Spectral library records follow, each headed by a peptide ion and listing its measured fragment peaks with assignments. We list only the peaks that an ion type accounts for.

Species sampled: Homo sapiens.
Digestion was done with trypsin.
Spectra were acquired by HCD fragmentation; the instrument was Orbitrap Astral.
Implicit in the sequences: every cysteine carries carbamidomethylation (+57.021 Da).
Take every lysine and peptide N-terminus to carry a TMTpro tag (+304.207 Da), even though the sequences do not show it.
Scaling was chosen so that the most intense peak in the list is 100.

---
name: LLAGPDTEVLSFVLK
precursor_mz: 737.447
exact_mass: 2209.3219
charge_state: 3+
mz: [120.080, 305.212, 334.175, 390.309, 418.298, 451.320, 531.380, 564.406, 602.416, 663.469, 871.522, 954.562]
int: [27.2, 26.3, 21.8, 18.8, 28.2, 100.0, 17.5, 72.9, 44.0, 26.6, 42.6, 16.6]
ann: ["imm(F)", "tag ion", "SFV internal", "a1+", "b1+", "y1+", "b2+", "y2+", "b3+", "y3+", "b6+", "b7-H2O+"]
Match confidence: 0.99